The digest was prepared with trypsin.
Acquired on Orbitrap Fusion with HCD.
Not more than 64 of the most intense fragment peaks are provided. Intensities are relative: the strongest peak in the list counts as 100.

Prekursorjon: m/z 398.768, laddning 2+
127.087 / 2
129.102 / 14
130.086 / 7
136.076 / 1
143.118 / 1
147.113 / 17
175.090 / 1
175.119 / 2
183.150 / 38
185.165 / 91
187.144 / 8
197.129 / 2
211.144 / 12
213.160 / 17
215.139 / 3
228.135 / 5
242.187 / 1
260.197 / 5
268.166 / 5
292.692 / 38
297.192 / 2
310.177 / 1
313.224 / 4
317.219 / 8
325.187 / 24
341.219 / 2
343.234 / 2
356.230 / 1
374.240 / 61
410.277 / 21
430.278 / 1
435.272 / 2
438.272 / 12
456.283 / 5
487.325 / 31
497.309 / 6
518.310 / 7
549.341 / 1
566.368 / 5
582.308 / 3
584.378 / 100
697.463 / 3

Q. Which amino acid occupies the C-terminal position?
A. Lysine, written K.

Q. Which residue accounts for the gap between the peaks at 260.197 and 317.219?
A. With a residue mass of 57.021, glycine (G) matches the gap of 57.022.

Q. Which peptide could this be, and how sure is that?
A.
1. VLPIGGLK: very strong, 99%

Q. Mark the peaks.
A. y1-H2O = 129.102 | y1-NH3 = 130.086 | y1 = 147.113 | LP-CO internal = 183.150 | a2 = 185.165 | LP internal = 211.144 | b2 = 213.160 | IGG internal = 228.135 | y2-H2O = 242.187 | y2 = 260.197 | PIG internal = 268.166 | y6²⁺ = 292.692 | y3 = 317.219 | PIGG internal = 325.187 | IGGL internal = 341.219 | y4-H2O = 356.230 | y4 = 374.240 | PIGGL internal = 438.272 | y5 = 487.325 | y6 = 584.378 | y7 = 697.463

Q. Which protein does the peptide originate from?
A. Lon protease (lon, A0AA86AM78, Sulfurospirillum multivorans), residues 746 to 753.